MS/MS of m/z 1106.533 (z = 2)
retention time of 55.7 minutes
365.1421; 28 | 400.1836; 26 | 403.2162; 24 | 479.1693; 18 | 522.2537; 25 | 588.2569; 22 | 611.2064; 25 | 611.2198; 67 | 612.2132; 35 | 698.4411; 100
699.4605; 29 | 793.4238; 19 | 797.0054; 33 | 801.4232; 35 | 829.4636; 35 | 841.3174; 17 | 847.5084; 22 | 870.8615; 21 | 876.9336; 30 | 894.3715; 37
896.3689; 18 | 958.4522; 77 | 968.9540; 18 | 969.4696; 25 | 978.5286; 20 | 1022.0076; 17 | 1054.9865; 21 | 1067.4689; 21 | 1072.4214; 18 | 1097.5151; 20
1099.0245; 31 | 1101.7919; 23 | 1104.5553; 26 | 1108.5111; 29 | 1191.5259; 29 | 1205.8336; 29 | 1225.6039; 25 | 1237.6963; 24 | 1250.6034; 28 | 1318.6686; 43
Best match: YNSMDPSVDETQFPELLVK
Probability: 60%
Peak annotations: y6 698.4411 | y11 1318.6686 | y14++ 801.4232 | b3 365.1421 | b5 611.2064 | b8 894.3715 | prec-H2O++ 1097.5151

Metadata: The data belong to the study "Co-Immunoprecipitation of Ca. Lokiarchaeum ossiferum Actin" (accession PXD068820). Sample from Candidatus Lokiarchaeum ossiferum. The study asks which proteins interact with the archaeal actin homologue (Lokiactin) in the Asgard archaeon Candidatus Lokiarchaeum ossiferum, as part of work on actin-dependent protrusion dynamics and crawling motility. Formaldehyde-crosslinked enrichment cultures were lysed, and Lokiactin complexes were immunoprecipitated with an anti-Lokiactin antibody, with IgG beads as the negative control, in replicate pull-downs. Experimental condition: material: formaldehyde-crosslinked cell lysate; treatment: anti-Lokiactin antibody pull-down; extract: immunoprecipitation, on-bead digest. Proteins were proteolysed with trypsin. Instrument | timsTOF HT.